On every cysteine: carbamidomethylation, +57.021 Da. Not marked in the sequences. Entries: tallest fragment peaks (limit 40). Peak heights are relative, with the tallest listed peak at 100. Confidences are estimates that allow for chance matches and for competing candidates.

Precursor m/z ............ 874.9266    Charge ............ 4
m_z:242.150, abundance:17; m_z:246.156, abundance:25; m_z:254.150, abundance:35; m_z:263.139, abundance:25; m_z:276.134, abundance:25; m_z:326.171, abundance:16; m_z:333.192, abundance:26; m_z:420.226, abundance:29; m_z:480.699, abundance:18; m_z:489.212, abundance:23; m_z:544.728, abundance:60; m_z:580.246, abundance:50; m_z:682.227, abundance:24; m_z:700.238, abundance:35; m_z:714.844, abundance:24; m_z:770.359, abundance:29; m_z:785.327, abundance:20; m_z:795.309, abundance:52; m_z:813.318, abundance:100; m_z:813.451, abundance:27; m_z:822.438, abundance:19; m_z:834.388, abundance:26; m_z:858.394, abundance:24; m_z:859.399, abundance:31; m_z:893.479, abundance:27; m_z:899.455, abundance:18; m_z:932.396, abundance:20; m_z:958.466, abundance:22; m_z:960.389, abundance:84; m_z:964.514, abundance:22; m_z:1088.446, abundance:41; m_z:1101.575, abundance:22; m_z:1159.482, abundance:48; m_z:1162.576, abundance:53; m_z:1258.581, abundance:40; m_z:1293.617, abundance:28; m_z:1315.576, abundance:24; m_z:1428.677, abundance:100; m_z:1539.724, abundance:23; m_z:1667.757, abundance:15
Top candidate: (+43.01)-MEHDGSLFQAVGIGTLLQQPDDHAATTSLSWK
Certainty: 35%
Observed mass: 3495.677 Da
Peak labels: 242.150 is int(LQ); 276.134 is int(FQ); 333.192 is y2; 420.226 is y3; 480.699 is b8++; 544.728 is b9++; 580.246 is b10++; 682.227 is b6-H2O; 700.238 is b6; 714.844 is b13++; 770.359 is y14-NH3++; 785.327 is a7; 795.309 is b7-H2O; 813.318 is b7; 822.438 is y7; 834.388 is y15-NH3++; 893.479 is y8; 899.455 is y16++; 932.396 is a8; 960.389 is b8; 964.514 is y9; 1088.446 is b9; 1101.575 is y10; 1159.482 is b10; 1258.581 is b23-NH3++; 1293.617 is b24-H2O++; 1315.576 is b12; 1428.677 is b13; 1539.724 is y14-NH3; 1667.757 is y15-NH3

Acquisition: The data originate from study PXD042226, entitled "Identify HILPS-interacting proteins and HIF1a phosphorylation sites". The material is from Homo sapiens. Conditions of this sample: material: in vitro kinase reaction (recombinant GST-HIF1a); treatment: kinase: PLK1 T210D (active). Proteolysis: trypsin. The spectra come from Q Exactive, and fragmentation was by HCD.